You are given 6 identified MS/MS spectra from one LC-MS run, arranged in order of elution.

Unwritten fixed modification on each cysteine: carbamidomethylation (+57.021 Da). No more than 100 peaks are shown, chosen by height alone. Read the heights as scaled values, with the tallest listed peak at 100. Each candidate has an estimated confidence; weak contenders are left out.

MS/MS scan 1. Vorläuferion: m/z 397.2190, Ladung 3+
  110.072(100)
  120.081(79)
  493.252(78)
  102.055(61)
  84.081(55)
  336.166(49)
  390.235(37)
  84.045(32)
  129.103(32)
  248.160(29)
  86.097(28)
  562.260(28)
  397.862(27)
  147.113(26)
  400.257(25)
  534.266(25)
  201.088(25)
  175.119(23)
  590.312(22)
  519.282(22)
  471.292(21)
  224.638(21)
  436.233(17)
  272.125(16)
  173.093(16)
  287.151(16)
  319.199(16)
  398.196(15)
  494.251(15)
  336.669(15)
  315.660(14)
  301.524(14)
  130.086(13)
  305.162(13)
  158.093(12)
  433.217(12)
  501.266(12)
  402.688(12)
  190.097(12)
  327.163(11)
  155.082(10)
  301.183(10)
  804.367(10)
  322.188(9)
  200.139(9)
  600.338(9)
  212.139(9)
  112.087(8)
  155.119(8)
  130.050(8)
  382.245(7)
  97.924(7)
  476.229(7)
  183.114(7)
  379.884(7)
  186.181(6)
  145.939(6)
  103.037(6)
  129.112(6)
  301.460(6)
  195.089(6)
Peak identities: 147.113 y1, 248.160 y2, 319.199 y3, 390.235 y4, 519.282 y5, 590.312 y6, 200.139 b2, 301.183 b3, 400.257 b4, 471.292 b5, 600.338 b6, 436.233 b9(2+), 129.103 y1-H2O, 130.086 y1-NH3, 501.266 y5-H2O, 287.151 y6-NH3(2+), 183.114 b2-NH3, 382.245 b4-H2O, 272.125 internal AEA, 84.045 immonium E-H2O, 84.081 immonium K-NH3, 102.055 immonium E
Candidates:
- KATVAEAEAATK (99%)
Monoisotopic mass: 1188.6350 Da
Explained intensity: 39%
Cleavages seen: 10 of 11
Precursor neutral mass: 1188.635 Da

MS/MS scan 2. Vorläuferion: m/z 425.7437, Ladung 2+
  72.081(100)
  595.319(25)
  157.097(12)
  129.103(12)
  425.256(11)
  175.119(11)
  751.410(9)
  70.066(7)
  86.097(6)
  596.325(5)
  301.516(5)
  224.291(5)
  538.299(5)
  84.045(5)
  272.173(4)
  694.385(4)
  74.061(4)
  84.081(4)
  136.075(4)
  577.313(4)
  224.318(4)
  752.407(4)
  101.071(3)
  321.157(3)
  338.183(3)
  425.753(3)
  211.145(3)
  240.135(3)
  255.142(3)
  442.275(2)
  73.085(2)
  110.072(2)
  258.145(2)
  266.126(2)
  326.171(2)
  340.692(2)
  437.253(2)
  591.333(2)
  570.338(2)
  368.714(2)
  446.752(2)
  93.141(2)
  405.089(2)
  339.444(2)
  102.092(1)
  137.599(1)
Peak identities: 175.119 y1, 338.183 y2, 437.253 y3, 538.299 y4, 595.319 y5, 694.385 y6, 751.410 y7, 157.097 b2, 321.157 y2-NH3, 577.313 y5-H2O, 129.103 a2, 240.135 internal VGT-H2O, 258.145 internal VGT, 72.081 immonium V, 74.061 immonium T, 136.075 immonium Y, 73.085 immonium V 13C, 596.325 y5 13C, 752.407 y7 13C
Candidates:
- VGVGTVYR (99%)
Monoisotopic mass: 849.4709 Da
Explained intensity: 71%
Cleavages seen: 7 of 7
Precursor neutral mass: 849.473 Da

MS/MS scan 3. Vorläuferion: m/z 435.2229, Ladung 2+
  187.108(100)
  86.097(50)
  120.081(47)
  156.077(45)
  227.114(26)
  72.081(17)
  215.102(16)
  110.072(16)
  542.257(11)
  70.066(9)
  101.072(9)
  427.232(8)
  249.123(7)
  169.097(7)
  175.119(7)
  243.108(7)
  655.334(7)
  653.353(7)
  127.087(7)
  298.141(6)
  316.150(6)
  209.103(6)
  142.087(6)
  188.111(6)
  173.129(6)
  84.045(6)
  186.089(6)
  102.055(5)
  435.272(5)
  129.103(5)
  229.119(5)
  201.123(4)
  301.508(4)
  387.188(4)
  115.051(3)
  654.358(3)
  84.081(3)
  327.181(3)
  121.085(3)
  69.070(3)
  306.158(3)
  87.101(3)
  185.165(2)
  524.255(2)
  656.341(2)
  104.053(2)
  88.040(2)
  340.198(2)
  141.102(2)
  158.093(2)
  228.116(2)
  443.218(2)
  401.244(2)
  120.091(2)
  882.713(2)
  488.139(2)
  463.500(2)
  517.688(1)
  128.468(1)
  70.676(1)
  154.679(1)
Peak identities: 156.077 y1, 227.114 y2, 340.198 y3, 427.232 y4, 542.257 y5, 215.102 b2, 443.218 b4, 209.103 y2-H2O, 88.040 a1, 187.108 a2, 173.129 internal SI-CO, 201.123 internal SI, 229.119 internal ID, 298.141 internal IDS-H2O, 316.150 internal IDS, 387.188 internal DSIA, 72.081 immonium V, 86.097 immonium L/I, 110.072 immonium H, 87.101 immonium L/I 13C, 188.111 a2 13C, 228.116 y2 13C
Candidates:
- DVIDSIAH (99%)
Monoisotopic mass: 868.4290 Da
Explained intensity: 63%
Cleavages seen: 6 of 7
Precursor neutral mass: 868.431 Da

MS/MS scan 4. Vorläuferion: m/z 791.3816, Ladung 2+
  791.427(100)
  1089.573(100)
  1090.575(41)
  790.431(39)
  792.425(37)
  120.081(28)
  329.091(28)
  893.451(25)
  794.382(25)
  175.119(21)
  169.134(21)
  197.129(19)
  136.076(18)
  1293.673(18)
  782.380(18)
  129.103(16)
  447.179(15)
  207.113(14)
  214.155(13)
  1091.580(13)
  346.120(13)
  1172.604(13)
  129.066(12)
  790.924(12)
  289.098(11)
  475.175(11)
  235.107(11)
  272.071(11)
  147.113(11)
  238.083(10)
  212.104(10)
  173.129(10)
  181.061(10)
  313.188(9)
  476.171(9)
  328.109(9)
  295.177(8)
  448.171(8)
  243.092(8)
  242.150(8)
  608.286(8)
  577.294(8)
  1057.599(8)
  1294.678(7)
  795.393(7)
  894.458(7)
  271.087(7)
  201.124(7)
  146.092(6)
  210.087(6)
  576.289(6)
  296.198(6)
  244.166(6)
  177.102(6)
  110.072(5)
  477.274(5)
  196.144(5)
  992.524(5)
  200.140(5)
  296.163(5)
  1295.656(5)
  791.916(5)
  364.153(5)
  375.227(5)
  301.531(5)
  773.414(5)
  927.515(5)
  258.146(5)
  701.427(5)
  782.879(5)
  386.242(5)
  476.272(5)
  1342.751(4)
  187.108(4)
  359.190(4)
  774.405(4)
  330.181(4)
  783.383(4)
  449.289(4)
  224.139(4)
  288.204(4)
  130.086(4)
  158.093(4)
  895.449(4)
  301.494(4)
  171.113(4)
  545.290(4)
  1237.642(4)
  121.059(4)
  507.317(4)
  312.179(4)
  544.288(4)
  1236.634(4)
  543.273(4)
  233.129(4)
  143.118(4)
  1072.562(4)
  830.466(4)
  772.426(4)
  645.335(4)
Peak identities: 175.119 y1, 608.286 y5, 794.382 y7, 893.451 y8, 992.524 y9, 1089.573 y10, 545.290 y10(2+), 1236.634 y11, 1293.673 y12, 289.098 b2, 346.120 b3, 158.093 y1-NH3, 1072.562 y10-NH3, 271.087 b2-H2O, 272.071 b2-NH3, 328.109 b3-H2O, 329.091 b3-NH3, 475.175 b4-H2O, 476.171 b4-NH3, 782.380 precursor-H2O(2+), 169.134 internal PV-CO, 187.108 internal VS, 197.129 internal PV, 296.198 internal PVV, 120.081 immonium F, 782.879 precursor-H2O(2+) 13C, 783.383 precursor-H2O(2+) 13C2, 894.458 y8 13C, 1090.575 y10 13C, 1091.580 y10 13C2, 1237.642 y11 13C, 1294.678 y12 13C
Candidates:
- QCGFPVVSVSQSMR (99%)
Monoisotopic mass: 1580.7439 Da
Explained intensity: 44%
Cleavages seen: 8 of 13
Precursor neutral mass: 1580.749 Da

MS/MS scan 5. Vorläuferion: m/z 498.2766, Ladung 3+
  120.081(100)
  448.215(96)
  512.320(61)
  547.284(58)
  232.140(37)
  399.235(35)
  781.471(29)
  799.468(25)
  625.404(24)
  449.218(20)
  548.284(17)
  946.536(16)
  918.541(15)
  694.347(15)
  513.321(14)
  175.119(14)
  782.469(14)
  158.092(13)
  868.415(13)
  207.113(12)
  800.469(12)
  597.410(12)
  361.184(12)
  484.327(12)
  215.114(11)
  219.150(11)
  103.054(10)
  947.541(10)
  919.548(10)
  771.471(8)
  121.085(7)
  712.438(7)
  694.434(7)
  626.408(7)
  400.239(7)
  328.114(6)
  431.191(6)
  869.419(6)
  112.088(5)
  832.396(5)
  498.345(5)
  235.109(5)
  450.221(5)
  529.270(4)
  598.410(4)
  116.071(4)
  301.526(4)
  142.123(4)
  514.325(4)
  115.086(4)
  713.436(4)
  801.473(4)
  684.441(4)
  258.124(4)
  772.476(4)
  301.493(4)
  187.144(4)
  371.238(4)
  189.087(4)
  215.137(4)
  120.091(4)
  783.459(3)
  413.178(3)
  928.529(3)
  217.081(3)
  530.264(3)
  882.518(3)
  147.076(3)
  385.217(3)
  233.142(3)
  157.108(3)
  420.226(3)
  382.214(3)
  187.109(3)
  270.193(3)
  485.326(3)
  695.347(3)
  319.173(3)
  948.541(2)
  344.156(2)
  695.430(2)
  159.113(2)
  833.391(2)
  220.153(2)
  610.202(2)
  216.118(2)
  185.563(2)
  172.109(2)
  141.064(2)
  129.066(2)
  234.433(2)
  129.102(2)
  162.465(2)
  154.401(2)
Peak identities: 175.119 y1, 232.140 y2, 361.184 y3, 448.215 y4, 547.284 y5, 694.347 y6, 868.415 y8, 270.193 b2, 399.235 b3, 512.320 b4, 625.404 b5, 712.438 b6, 799.468 b7, 946.536 b8, 157.108 y1-H2O, 158.092 y1-NH3, 215.114 y2-NH3, 344.156 y3-NH3, 431.191 y4-NH3, 529.270 y5-H2O, 928.529 b8-H2O, 371.238 a3, 484.327 a4, 597.410 a5, 684.441 a6, 771.471 a7, 918.541 a8, 159.113 internal VS-CO, 187.109 internal VS, 189.087 internal SE-CO, 207.113 internal SF-CO, 217.081 internal SE, 235.109 internal SF, 112.088 immonium R-NH3, 120.081 immonium F, 121.085 immonium F 13C, 216.118 y2-NH3 13C, 233.142 y2 13C, 400.239 b3 13C, 449.218 y4 13C, 450.221 y4 13C2, 485.326 a4 13C, 513.321 b4 13C, 514.325 b4 13C2, 548.284 y5 13C, 598.410 a5 13C, 626.408 b5 13C, 695.347 y6 13C, 713.436 b6 13C, 772.476 a7 13C, 800.469 b7 13C, 801.473 b7 13C2, 869.419 y8 13C, 919.548 a8 13C, 947.541 b8 13C, 948.541 b8 13C2
Candidates:
- RLEILSSFVSEGR (99%)
Monoisotopic mass: 1491.8045 Da
Explained intensity: 82%
Cleavages seen: 11 of 12
Precursor neutral mass: 1491.808 Da

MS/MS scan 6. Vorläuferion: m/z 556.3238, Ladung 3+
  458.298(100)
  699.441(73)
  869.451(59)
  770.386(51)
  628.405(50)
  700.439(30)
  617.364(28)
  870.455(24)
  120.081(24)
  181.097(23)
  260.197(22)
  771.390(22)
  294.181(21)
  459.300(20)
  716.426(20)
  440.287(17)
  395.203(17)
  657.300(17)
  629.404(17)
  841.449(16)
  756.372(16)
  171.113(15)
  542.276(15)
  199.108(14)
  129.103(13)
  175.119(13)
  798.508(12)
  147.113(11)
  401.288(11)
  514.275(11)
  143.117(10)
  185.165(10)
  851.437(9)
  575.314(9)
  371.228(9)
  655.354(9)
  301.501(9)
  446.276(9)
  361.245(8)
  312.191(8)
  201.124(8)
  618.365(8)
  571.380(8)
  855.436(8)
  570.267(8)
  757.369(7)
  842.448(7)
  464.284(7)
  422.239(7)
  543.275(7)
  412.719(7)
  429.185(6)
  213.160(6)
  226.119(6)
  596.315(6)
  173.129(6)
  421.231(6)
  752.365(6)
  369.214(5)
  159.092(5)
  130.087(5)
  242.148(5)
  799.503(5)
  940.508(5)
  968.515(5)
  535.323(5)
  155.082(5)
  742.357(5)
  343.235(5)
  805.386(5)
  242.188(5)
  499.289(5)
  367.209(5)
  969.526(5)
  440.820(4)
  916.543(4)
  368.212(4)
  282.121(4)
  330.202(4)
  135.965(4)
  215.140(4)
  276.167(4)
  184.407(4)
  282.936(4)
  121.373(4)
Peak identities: 147.113 y1, 260.197 y2, 361.245 y3, 458.298 y4, 571.380 y5, 628.405 y6, 699.441 y7, 798.508 y8, 201.124 b2, 395.203 b4, 542.276 b5, 655.354 b6, 770.386 b7, 869.451 b8, 968.515 b9, 129.103 y1-H2O, 130.087 y1-NH3, 242.188 y2-H2O, 343.235 y3-H2O, 440.287 y4-H2O, 752.365 b7-H2O, 851.437 b8-H2O, 173.129 a2, 367.209 a4, 514.275 a5, 143.117 internal VA-CO, 171.113 internal VA, 181.097 internal PT-H2O, 199.108 internal PT, 215.140 internal TL, 242.148 internal AGL, 282.121 internal SGH, 294.181 internal LPT-H2O, 312.191 internal LPT, 369.214 internal GLPT, 429.185 internal SGHF, 120.081 immonium F, 459.300 y4 13C, 543.275 b5 13C, 629.404 y6 13C, 700.439 y7 13C, 771.390 b7 13C, 870.455 b8 13C, 969.526 b9 13C
Candidates:
- LSGHFLDVVAGLPTLK (99%)
Monoisotopic mass: 1665.9454 Da
Explained intensity: 71%
Cleavages seen: 13 of 15
Precursor neutral mass: 1665.950 Da
Likely also present: QALGPEGTSLVTDILR, charge 3, m/z 557.31; its peaks: 175.119 y1, 401.288 y3, 617.364 y5, 716.426 y6, 916.543 y8

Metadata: Source species: Streptomyces peucetius subsp. caesius. The peptides come from proteins digested with trypsin. MS instrument: Q Exactive HF | fragmentation: HCD.